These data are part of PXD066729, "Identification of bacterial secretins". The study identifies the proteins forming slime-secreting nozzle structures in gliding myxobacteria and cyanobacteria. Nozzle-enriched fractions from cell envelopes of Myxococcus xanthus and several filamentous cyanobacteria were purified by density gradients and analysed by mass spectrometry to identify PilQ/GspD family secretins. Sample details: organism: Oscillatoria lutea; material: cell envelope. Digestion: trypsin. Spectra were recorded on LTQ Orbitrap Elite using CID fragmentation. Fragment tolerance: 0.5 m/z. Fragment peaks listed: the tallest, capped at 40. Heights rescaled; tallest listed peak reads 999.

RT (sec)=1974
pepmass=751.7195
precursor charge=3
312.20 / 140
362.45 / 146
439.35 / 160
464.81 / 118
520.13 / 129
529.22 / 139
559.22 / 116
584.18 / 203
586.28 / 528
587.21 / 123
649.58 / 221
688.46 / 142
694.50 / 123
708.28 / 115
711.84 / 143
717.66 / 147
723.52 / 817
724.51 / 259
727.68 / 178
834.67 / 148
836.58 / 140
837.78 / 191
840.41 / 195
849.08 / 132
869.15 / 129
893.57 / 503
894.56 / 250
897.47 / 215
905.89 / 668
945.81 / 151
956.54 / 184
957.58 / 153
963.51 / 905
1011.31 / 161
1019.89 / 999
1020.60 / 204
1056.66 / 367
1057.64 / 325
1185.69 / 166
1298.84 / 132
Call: SKLDNNQGVLQYGLHFTYR
Est. probability: 99%
Modified residues: none; Monoisotopic mass: 2252.1338 Da; Matched intensity: 57%; Backbone bonds with an ion: 10 of 18; Observed mass: 2252.137 Da
Ion assignments: {"312.20": "b3-17", "362.45": "y5^2", "439.35": "y3", "586.28": "y4", "587.21": "y4+i", "649.58": "y10^2", "723.52": "y5", "724.51": "y5+i", "727.68": "y12^2", "834.67": "b15^2", "836.58": "y6", "893.57": "y7", "894.56": "y7+i", "905.89": "y15^2", "956.54": "b9", "1019.89": "y17^2", "1056.66": "y8"}